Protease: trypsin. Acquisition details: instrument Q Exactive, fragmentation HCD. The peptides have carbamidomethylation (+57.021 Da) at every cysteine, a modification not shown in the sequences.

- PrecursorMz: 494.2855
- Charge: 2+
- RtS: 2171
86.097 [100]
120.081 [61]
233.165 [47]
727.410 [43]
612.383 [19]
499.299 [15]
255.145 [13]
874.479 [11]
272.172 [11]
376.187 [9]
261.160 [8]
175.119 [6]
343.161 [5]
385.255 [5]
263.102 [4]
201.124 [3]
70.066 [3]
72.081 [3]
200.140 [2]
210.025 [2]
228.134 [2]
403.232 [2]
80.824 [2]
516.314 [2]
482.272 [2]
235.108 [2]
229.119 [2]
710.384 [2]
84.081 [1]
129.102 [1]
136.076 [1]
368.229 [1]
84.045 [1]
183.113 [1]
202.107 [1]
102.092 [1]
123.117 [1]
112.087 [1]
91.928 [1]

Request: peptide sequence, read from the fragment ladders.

The precursor has m/z 494.2855 and charge 2+, which gives a neutral mass of 986.556 Da.

Starting from water plus a proton (19.018), the y series reads from the C-terminus:
y1 175.119: +156.101 = R
y2 272.172: +97.053 = P
y3 385.255: +113.083 = L/I
y4 499.299: +114.044 = N
y5 612.383: +113.084 = L/I
y6 727.410: +115.027 = perhaps D
y7 874.479: +147.069 = F
From the final y ion to the full peptide (MH+): 113.08 = L/I

b series, read from the N-terminus, beginning at a proton (1.007):
b2 261.160: +260.153 = a gap (could be F + L/I, in either order)
b3 376.187: +115.027 = perhaps D

From these steps alone: LF[115.027]LNLPR. Any L could be I.

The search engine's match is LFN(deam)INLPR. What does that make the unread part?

115.027 = N(deam) (calculated 115.027)
Peptide mass: 986.555 Da (calculated).

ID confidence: almost certain, 99%
Fragment matches: 86.097 (Imm-L/I); 120.081 (Imm-F); 233.165 (a(2)); 727.410 (y(6)); 612.383 (y(5)); 499.299 (y(4)); 255.145 (y(2)-NH3); 874.479 (y(7)); 272.172 (y(2)); 376.187 (b(3)); 261.160 (b(2)); 175.119 (y(1)); 343.161 (int(N(deam)IN)); 385.255 (y(3)); 263.102 (int(FN(deam))); 201.124 (int(N(deam)I-CO)); 70.066 (Imm-P); 200.140 (int(IN-CO)); 228.134 (int(IN)); 482.272 (y(4)-NH3); 235.108 (int(FN(deam)-CO)); 229.119 (int(N(deam)I)); 710.384 (y(6)-NH3); 368.229 (y(3)-NH3); 112.087 (Imm-R-NH3)